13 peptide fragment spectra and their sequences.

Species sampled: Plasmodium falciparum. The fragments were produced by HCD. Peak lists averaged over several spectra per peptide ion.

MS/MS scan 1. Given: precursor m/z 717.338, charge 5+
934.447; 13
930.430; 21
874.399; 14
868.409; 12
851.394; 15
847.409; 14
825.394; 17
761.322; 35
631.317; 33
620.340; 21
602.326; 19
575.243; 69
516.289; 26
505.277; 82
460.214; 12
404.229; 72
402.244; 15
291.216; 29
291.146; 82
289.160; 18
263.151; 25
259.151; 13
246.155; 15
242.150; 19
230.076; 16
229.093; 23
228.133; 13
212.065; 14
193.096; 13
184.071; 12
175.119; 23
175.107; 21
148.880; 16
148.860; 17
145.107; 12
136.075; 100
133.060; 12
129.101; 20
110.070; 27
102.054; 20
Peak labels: 175.119 (y1 +R), 289.160 (y2 +N), 402.244 (y3 +I), 516.289 (y4 +N), 631.317 (y5 +D), 851.394 (y7 +GY), 259.151 (b1 +[iTRAQ4plex]-N), 825.394 (b19+++), 868.409 (b20+++ +E), 930.430 (b22+++ +EG), 102.054 (immonium E), 136.075 (immonium Y), 145.107 (intact tag)
Interpretation: [iTRAQ4plex]-NVENDLLNNDRDGLK[iTRAQ4plex]NMDDEEGYDNINR
Confidence: very likely, 90%

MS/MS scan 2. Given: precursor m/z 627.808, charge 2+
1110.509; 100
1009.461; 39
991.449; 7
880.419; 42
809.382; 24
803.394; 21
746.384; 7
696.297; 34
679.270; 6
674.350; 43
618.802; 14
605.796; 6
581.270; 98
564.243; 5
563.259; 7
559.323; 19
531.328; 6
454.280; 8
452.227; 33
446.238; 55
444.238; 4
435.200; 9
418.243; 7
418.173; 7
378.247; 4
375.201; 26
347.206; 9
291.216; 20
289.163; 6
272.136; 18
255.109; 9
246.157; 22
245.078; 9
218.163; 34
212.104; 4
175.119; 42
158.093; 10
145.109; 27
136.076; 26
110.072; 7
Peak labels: 175.119 (y1 +R), 289.163 (y2 +N), 452.227 (y3 +Y), 581.270 (y4 +E), 696.297 (y5 +D), 809.382 (y6 +I), 880.419 (y7 +A), 1009.461 (y8 +E), 246.157 (b1 +[iTRAQ4plex]-T), 375.201 (b2 +E), 446.238 (b3 +A), 559.323 (b4 +I), 674.350 (b5 +D), 803.394 (b6 +E), 158.093 (y1-NH3), 272.136 (y2-NH3), 435.200 (y3-NH3), 563.259 (y4-H2O), 564.243 (y4-NH3), 679.270 (y5-NH3), 991.449 (y8-H2O), 218.163 (a1), 347.206 (a2), 418.243 (a3), 531.328 (a4), 618.802 (p-H2O++), 245.078 (internal DE), 136.076 (immonium Y), 145.109 (intact tag)
Interpretation: [iTRAQ4plex]-TEAIDEYNR
Confidence: near certain, 99%

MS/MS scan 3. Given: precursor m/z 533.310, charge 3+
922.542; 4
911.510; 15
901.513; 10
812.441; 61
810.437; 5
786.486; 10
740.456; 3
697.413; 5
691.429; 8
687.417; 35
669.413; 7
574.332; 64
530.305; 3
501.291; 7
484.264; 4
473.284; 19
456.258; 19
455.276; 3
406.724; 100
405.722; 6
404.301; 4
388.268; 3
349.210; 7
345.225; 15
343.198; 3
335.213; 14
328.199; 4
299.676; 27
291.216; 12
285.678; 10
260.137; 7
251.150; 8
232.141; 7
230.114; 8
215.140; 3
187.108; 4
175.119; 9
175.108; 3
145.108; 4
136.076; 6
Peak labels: 175.119 (y1 +R), 232.141 (y2 +G), 345.225 (y3 +I), 473.284 (y4 +Q), 574.332 (y5 +T), 687.417 (y6 +L), 786.486 (y7 +V), 901.513 (y8 +D), 501.291 (b3 +[iTRAQ4plex]-REA), 251.150 (b3++), 299.676 (b4++ +P), 697.413 (b5 +V), 349.210 (b5++), 812.441 (b6 +D), 406.724 (b6++), 911.510 (b7 +V), 456.258 (b7++), 328.199 (y3-NH3), 455.276 (y4-H2O), 484.264 (b3-NH3), 669.413 (a5), 215.140 (internal LT), 230.114 (internal TQ), 343.198 (internal LTQ), 145.108 (intact tag)
Interpretation: [iTRAQ4plex]-REAPVDVLTQIGR
Confidence: near certain, 99%

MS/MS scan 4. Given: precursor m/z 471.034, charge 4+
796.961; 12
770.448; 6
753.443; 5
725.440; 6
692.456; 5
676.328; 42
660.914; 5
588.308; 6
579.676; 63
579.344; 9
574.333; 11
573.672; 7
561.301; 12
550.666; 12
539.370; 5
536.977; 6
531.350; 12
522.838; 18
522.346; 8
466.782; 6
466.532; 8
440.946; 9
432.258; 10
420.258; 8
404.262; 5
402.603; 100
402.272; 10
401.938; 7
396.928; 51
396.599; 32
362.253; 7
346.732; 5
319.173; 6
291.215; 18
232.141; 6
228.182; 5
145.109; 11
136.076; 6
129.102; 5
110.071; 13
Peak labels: 291.215 (y1 +K[iTRAQ4plex]), 420.258 (y2 +E), 692.456 (y3 +K[iTRAQ4plex]), 346.732 (y3++), 539.370 (y5++ +K[iTRAQ4plex]I), 402.603 (y6+++ +Q), 660.914 (y7++ +D), 440.946 (y7+++), 725.440 (y8++ +E), 550.666 (y10+++ +SL), 232.141 (b1 +[iTRAQ4plex]-S), 319.173 (b2 +S), 432.258 (b3 +L), 561.301 (b4 +E), 676.328 (b5 +D), 404.262 (a3), 466.532 (p-H2O++++), 466.782 (p-NH3++++), 145.109 (intact tag)
Interpretation: [iTRAQ4plex]-SSLEDQK[iTRAQ4plex]IK[iTRAQ4plex]EK[iTRAQ4plex]
Confidence: near certain, 99%

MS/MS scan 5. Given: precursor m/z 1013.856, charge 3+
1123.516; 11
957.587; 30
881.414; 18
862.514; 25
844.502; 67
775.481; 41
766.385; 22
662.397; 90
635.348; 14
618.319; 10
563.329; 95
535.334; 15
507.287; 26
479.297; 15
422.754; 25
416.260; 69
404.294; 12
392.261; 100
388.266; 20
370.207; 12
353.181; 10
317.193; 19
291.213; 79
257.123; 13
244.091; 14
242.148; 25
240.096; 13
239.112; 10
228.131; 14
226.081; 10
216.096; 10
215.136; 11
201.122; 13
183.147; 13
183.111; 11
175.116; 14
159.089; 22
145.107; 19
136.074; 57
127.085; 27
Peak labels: 291.213 (y1 +K[iTRAQ4plex]), 392.261 (y2 +T), 507.287 (y3 +D), 635.348 (y4 +Q), 766.385 (y5 +M), 881.414 (y6 +D), 1123.516 (y8 +NQ), 317.193 (b2 +[iTRAQ4plex]-TA), 416.260 (b3 +V), 563.329 (b4 +F), 662.397 (b5 +V), 775.481 (b6 +L), 862.514 (b7 +S), 618.319 (y4-NH3), 844.502 (b7-H2O), 957.587 (b8-H2O), 388.266 (a3), 535.334 (a4), 183.111 (internal LS-H2O), 201.122 (internal LS), 216.096 (internal TN), 226.081 (internal NE-H2O), 242.148 (internal LQ), 244.091 (internal NE), 257.123 (internal QQ), 370.207 (internal LQQ), 145.107 (intact tag)
Interpretation: [iTRAQ4plex]-TAVFVLSILQQLDTNENQDMQDTK[iTRAQ4plex]
Confidence: near certain, 99%

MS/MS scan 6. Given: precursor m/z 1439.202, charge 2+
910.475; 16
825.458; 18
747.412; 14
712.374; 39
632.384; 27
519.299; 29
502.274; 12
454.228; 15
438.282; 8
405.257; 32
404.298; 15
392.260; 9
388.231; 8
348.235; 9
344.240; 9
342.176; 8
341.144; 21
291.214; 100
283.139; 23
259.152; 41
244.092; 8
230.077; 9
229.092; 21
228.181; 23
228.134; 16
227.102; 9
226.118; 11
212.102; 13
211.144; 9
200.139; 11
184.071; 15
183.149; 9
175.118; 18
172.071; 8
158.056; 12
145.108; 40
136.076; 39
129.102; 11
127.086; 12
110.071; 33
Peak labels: 291.214 (y1 +K[iTRAQ4plex]), 405.257 (y2 +N), 519.299 (y3 +N), 632.384 (y4 +I), 747.412 (y5 +D), 910.475 (y6 +Y), 259.152 (b1 +[iTRAQ4plex]-N), 712.374 (b5), 825.458 (b6 +I), 388.231 (y2-NH3), 502.274 (y3-NH3), 344.240 (a2), 183.149 (internal LP-CO), 200.139 (internal NI-CO), 211.144 (internal LP), 227.102 (internal PE), 228.134 (internal NI), 229.092 (internal NN), 244.092 (internal EN), 341.144 (internal PEN), 342.176 (internal INN), 454.228 (internal LPEN), 136.076 (immonium Y), 145.108 (intact tag)
Interpretation: [iTRAQ4plex]-NLPENILC[Carbamidomethyl]NNYDSYIYDINNK[iTRAQ4plex]
Confidence: very likely, 90%

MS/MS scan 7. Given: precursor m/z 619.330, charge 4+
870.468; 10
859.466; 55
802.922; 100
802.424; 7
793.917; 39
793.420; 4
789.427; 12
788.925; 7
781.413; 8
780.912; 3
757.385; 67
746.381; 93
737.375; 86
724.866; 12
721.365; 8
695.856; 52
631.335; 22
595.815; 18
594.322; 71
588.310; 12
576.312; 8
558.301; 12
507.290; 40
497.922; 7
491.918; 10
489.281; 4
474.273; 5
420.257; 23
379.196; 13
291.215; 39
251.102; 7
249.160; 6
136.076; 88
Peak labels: 291.215 (y1 +K[iTRAQ4plex]), 420.257 (y2 +E), 507.290 (y3 +S), 594.322 (y4 +S), 757.385 (y5 +Y), 379.196 (y5++), 870.468 (y6 +I), 588.310 (b4), 474.273 (b6++ +SK[iTRAQ4plex]), 595.815 (b8++ +NE), 631.335 (b9++ +A), 695.856 (b10++ +E), 746.381 (b11++ +T), 802.922 (b12++ +L), 859.466 (b13++ +I), 489.281 (y3-H2O), 576.312 (y4-H2O), 737.375 (b11-H2O++), 793.917 (b12-H2O++), 251.102 (internal YS), 136.076 (immonium Y)
Interpretation: [iTRAQ4plex]-NLTDSK[iTRAQ4plex]NEAETLIYSSEK[iTRAQ4plex]
Confidence: near certain, 99%

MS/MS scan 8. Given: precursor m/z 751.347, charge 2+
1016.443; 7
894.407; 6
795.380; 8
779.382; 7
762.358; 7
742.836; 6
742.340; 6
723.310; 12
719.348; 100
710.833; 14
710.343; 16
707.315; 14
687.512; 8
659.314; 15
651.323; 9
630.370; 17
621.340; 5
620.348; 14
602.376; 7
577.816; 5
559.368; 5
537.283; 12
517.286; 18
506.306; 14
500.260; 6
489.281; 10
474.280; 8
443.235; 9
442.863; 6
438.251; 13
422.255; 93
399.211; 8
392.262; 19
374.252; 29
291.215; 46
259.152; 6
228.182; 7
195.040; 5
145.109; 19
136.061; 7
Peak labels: 291.215 (y1 +K[iTRAQ4plex]), 422.255 (y2 +M), 537.283 (y3 +D), 651.323 (y4 +N), 779.382 (y5 +Q), 894.407 (y6 +D), 259.152 (b1 +[iTRAQ4plex]-N), 723.310 (b5), 762.358 (y5-NH3), 443.235 (b3-H2O), 659.314 (b5-CH4SO), 1016.443 (b8-CH4SO), 719.348 (p-CH4SO++), 742.340 (p-H2O++), 742.836 (p-NH3++), 145.109 (intact tag)
Interpretation: [iTRAQ4plex]-NTTM[Oxidation]DQNDMK[iTRAQ4plex]
Confidence: near certain, 99%

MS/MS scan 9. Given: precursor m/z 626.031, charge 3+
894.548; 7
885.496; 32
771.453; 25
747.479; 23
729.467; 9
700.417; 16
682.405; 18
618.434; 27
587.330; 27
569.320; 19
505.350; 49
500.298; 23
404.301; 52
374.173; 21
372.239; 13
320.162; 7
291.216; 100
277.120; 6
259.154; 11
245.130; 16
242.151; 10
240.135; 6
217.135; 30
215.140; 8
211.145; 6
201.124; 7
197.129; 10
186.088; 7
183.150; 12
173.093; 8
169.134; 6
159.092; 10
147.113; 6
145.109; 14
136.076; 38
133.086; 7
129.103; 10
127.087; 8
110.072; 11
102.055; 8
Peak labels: 291.216 (y1 +K[iTRAQ4plex]), 404.301 (y2 +L), 505.350 (y3 +T), 618.434 (y4 +I), 747.479 (y5 +E), 894.548 (y6 +F), 259.154 (b1 +[iTRAQ4plex]-N), 372.239 (b2 +I), 500.298 (b3 +Q), 587.330 (b4 +S), 700.417 (b5 +L), 771.453 (b6 +A), 885.496 (b7 +N), 729.467 (y5-H2O), 569.320 (b4-H2O), 682.405 (b5-H2O), 186.088 (internal AN), 197.129 (internal IT-H2O), 201.124 (internal SL), 215.140 (internal IT), 217.135 (internal PF-CO), 242.151 (internal IQ), 245.130 (internal PF), 277.120 (internal FE), 374.173 (internal PFE), 102.055 (immonium E), 145.109 (intact tag)
Interpretation: [iTRAQ4plex]-NIQSLANPFEITLK[iTRAQ4plex]
Confidence: near certain, 99%

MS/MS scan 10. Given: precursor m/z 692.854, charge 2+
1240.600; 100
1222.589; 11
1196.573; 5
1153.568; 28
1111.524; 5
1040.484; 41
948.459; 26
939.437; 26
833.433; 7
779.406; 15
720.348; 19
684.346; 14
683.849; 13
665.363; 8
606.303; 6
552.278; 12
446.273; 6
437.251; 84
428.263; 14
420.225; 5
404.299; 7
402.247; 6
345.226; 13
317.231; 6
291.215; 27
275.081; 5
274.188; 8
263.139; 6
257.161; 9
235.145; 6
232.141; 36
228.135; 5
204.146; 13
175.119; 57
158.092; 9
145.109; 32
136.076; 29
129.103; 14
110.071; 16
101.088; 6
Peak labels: 175.119 (y1 +R), 274.188 (y2 +V), 437.251 (y3 +Y), 552.278 (y4 +D), 665.363 (y5 +I), 779.406 (y6 +N), 939.437 (y7 +C[Carbamidomethyl]), 1040.484 (y8 +T), 1153.568 (y9 +L), 232.141 (b1 +[iTRAQ4plex]-S), 345.226 (b2 +L), 446.273 (b3 +T), 606.303 (b4 +C[Carbamidomethyl]), 720.348 (b5 +N), 833.433 (b6 +I), 948.459 (b7 +D), 1111.524 (b8 +Y), 158.092 (y1-NH3), 257.161 (y2-NH3), 420.225 (y3-NH3), 428.263 (b3-H2O), 204.146 (a1), 317.231 (a2), 683.849 (p-H2O++), 684.346 (p-NH3++), 228.135 (internal NI), 235.145 (internal YV-CO), 263.139 (internal YV), 275.081 (internal C[Carbamidomethyl]N), 136.076 (immonium Y), 145.109 (intact tag)
Interpretation: [iTRAQ4plex]-SLTC[Carbamidomethyl]NIDYVR
Confidence: near certain, 99%

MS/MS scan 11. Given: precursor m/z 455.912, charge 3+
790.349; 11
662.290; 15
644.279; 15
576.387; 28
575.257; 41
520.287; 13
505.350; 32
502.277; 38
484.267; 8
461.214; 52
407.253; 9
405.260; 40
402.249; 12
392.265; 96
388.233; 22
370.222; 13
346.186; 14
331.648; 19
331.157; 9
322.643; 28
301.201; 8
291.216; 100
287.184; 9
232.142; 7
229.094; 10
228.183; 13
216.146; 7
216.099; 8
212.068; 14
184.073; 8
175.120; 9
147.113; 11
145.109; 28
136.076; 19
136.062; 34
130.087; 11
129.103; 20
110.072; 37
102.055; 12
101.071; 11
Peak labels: 291.216 (y1 +K[iTRAQ4plex]), 392.265 (y2 +T), 505.350 (y3 +L), 576.387 (y4 +A), 232.142 (b1 +[iTRAQ4plex]-S), 346.186 (b2 +N), 461.214 (b3 +D), 575.257 (b4 +N), 662.290 (b5 +S), 790.349 (b6 +Q), 644.279 (b5-H2O), 216.099 (internal SQ), 101.071 (immonium Q), 145.109 (intact tag)
Interpretation: [iTRAQ4plex]-SNDNSQALTK[iTRAQ4plex]
Confidence: near certain, 99%

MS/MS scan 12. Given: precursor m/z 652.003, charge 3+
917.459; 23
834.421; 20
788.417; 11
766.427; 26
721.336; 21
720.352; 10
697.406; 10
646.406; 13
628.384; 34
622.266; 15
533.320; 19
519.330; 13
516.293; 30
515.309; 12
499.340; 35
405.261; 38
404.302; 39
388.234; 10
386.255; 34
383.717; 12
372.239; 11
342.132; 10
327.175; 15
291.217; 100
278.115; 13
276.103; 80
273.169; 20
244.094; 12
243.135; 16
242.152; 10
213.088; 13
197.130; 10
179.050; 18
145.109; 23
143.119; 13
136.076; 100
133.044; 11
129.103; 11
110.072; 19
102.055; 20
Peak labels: 291.217 (y1 +K[iTRAQ4plex]), 405.261 (y2 +N), 533.320 (y3 +Q), 646.406 (y4 +L), 273.169 (b1 +[iTRAQ4plex]-Q), 386.255 (b2 +I), 499.340 (b3 +I), 628.384 (b4 +E), 788.417 (b5 +C[Carbamidomethyl]), 917.459 (b6 +E), 388.234 (y2-NH3), 515.309 (y3-H2O), 516.293 (y3-NH3), 242.152 (internal LQ), 243.135 (internal IE), 278.115 (internal YN), 102.055 (immonium E), 133.044 (immonium C(cam)), 136.076 (immonium Y), 145.109 (intact tag)
Interpretation: [iTRAQ4plex]-QIIEC[Carbamidomethyl]EYNNLQNK[iTRAQ4plex]
Confidence: near certain, 99%

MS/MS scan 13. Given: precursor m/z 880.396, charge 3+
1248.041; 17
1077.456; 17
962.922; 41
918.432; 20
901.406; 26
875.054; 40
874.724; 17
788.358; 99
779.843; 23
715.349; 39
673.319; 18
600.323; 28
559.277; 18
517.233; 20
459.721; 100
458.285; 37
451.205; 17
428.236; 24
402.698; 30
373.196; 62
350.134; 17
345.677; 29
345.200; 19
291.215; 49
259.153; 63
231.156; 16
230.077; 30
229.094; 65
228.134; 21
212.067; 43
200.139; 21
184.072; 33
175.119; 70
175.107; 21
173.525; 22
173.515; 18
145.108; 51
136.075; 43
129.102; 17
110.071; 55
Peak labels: 175.119 (y1 +R), 345.677 (y5++), 402.698 (y6++ +N), 918.432 (y7 +N), 459.721 (y7++), 517.233 (y8++ +D), 788.358 (y13++), 962.922 (y16++ +SFD), 1077.456 (y18++ +ND), 259.153 (b1 +[iTRAQ4plex]-N), 373.196 (b2 +N), 600.323 (b4 +LN), 715.349 (b5 +D), 428.236 (y3-NH3), 559.277 (y4-NH3), 673.319 (y5-NH3), 901.406 (y7-NH3), 451.205 (y7-NH3++), 779.843 (y13-NH3++), 231.156 (a1), 345.200 (a2), 458.285 (a3), 874.724 (p-NH3+++), 200.139 (internal NL-CO), 228.134 (internal NL), 229.094 (internal NN), 230.077 (internal ND), 350.134 (internal DSF), 145.108 (intact tag), 875.054 (p-NH3+++ isotope)
Interpretation: [iTRAQ4plex]-NNLNDSFDSLNNNDNNNMNRR
Confidence: near certain, 99%